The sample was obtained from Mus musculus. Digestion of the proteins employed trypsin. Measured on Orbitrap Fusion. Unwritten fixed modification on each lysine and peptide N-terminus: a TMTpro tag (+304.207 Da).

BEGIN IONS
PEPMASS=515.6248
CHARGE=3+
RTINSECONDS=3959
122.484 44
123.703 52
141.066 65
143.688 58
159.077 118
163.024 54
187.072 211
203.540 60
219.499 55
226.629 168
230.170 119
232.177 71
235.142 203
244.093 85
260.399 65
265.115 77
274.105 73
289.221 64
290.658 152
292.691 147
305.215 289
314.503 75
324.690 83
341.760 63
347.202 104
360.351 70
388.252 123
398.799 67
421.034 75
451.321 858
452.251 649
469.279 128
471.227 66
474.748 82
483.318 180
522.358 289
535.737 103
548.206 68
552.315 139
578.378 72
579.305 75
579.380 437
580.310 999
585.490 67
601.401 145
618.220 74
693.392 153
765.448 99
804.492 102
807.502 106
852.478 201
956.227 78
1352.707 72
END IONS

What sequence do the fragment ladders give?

Precursor m/z 515.6248, charge 3+, neutral mass 1543.853 Da.

We read the y series from the C-terminus, starting from water plus a proton (19.018):
y1 451.321: +432.303 = K(+304.21)
y2 522.358: +71.037 = A
y3 579.380: +57.022 = G
y ion 765.448: +186.068 = a gap that may be W, or A + D, or E + G (this step gives no order)
y ion 852.478: +87.030 = S
From the last y ion to the whole peptide (MH+): 692.38 = residues not identified by this step

b ladder, starting at 1.007 for a proton, read from the N-terminus:
b1 452.251: +451.244 = M(+15.99) with the terminal +304.21
b2 580.310: +128.059 = Q
b3 693.392: +113.082 = L/I

That gives M(+15.99)QLS[gap 186.068]GAK; these steps do not settle the rest. Read L as L or I.

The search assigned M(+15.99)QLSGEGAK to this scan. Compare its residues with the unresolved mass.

186.068 Da is GE, whose residues add up to 186.064.
Calculated mass 1543.853 Da; observed 1543.853 Da.

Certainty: 0.99
Peak assignments: y1 = 451.321; y2 = 522.358; y3 = 579.380; y5 = 765.448; y6 = 852.478; b1 = 452.251; b2 = 580.310; b3 = 693.392; a2 = 552.315; internal GE-CO = 159.077; internal GE = 187.072; internal GEG = 244.093; internal SGE = 274.105; cleaved tag = 305.215